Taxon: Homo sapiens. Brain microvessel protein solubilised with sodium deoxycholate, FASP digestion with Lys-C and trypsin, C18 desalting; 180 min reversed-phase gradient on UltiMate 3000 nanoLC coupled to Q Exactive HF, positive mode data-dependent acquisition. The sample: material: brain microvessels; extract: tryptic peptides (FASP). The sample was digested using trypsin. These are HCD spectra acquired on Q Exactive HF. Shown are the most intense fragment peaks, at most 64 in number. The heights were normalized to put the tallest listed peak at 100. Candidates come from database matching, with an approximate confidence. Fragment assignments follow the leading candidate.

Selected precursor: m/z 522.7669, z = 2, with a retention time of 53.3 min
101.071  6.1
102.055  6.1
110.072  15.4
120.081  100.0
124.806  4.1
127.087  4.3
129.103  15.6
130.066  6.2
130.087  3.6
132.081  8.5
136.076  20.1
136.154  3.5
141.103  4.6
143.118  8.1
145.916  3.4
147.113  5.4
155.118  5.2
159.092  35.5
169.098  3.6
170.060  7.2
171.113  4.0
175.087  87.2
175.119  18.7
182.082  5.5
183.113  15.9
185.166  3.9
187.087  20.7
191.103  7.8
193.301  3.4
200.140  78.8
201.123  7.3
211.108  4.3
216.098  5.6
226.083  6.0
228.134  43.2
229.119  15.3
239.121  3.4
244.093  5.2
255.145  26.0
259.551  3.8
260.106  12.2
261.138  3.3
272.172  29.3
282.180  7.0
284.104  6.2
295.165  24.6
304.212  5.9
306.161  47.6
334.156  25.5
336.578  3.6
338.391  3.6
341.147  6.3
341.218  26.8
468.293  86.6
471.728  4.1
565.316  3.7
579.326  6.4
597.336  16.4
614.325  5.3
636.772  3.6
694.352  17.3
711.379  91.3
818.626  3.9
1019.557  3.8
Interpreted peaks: 175.12 y1 +R, 272.17 y2 +P, 468.29 y4 +PV, 597.34 y5 +E, 711.38 y6 +N, 334.16 b2 +FW, 255.15 y2-NH3, 579.33 y5-H2O, 694.35 y6-NH3, 306.16 a2, 216.10 int NE-CO, 226.08 int NE-H2O, 244.09 int NE, 341.15 int NEP, 102.06 immonium E, 120.08 immonium F, 159.09 immonium W
Peptide call: FWNEPVPR
Match confidence: almost certain, 99%
Calculated mass: 1043.5189 Da; Mass error: +0.4 ppm; Bond coverage: 5 of 7; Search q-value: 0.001; Organism: Homo sapiens; Observed mass: 1043.519 Da